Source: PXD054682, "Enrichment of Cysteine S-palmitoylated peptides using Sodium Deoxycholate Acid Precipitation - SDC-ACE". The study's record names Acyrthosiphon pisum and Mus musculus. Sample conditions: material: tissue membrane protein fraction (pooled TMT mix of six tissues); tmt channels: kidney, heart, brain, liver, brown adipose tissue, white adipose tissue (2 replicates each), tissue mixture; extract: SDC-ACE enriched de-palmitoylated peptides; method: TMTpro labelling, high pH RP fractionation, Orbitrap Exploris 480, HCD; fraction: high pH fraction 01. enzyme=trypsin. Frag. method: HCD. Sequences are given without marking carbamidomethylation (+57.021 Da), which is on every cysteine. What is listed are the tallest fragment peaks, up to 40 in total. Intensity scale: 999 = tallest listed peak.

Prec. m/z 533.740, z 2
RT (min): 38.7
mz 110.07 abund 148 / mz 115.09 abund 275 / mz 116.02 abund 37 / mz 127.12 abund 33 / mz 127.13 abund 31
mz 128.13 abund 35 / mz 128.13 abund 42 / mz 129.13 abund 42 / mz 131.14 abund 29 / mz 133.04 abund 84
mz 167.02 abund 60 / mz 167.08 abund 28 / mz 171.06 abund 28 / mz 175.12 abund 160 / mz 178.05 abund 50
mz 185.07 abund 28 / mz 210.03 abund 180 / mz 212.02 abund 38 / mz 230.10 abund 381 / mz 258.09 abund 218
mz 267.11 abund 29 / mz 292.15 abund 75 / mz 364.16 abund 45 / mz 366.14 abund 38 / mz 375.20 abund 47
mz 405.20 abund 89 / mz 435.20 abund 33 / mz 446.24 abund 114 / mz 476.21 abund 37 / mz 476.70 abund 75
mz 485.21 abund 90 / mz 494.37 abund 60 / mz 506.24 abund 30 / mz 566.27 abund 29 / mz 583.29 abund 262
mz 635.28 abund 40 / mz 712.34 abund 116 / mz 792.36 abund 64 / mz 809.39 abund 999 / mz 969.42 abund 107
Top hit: PCPEHAAER
Reliability: 0.99
PTMs: only the fixed ones
Chemical formula: C43H67N15O15S
Intensity explained: 76%
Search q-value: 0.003
Source protein: V-type proton ATPase 116 kDa subunit a 4 (Atp6v0a4, Q920R6)
Protein's organism: Mus musculus
Observed mass: 1065.465 Da
Termini: one end was not made by the enzyme
Marked peaks: H immonium at 110.07, C(cam) immonium at 133.04, y1+ at 175.12, a2+ at 230.10, b2+ at 258.09, int EH at 267.11, y5++ at 292.15, int PEH at 364.16, y3+ at 375.20, y7++ at 405.20, int PEHA at 435.20, y4+ at 446.24, y8-H2O++ at 476.21, y8-NH3++ at 476.70, y8++ at 485.21, int PEHAA at 506.24, y5-NH3+ at 566.27, y5+ at 583.29, int PEHAAE at 635.28, y6+ at 712.34, y7-NH3+ at 792.36, y7+ at 809.39, y8+ at 969.42